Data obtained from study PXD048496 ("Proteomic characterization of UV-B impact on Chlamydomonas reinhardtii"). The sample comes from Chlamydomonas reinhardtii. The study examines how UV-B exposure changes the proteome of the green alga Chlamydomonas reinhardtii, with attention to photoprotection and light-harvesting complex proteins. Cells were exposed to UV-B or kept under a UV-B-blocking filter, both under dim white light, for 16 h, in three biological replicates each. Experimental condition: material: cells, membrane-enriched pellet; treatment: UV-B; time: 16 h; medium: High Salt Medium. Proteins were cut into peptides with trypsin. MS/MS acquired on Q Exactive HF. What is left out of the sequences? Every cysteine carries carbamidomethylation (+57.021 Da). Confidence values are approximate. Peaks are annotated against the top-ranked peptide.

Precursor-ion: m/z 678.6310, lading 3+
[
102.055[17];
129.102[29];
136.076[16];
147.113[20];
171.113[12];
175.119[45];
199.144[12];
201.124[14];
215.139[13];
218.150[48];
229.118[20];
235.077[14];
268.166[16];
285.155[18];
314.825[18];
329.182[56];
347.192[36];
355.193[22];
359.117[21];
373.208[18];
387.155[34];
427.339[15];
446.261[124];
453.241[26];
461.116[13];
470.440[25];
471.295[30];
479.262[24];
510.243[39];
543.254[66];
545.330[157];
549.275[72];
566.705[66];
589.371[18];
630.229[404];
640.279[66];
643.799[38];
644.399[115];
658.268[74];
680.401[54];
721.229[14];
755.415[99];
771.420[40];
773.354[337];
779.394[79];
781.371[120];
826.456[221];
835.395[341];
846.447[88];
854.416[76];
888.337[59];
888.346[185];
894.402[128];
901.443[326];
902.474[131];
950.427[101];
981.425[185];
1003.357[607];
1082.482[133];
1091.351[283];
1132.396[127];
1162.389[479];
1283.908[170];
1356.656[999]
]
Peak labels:
E immonium	102.06
a1	129.10
y1	147.11
y2-NH3	201.12
y2	218.15
y3-H2O	329.18
y3	347.19
b6 2+	387.16
y4	446.26
internal-DDDD	461.12
b4	543.25
y5	545.33
b9 2+	566.71
y6	644.40
b5	658.27
b7	888.34
y8	902.47
b8	1003.36
b9	1132.40
Best candidate: (fo)-KRDDDDDDEEEVVVEAK
ID confidence: 45%
Lower-ranked matches: K(fo)RDDDDDDEEEVVVEAK (25%)
Localization is not certain.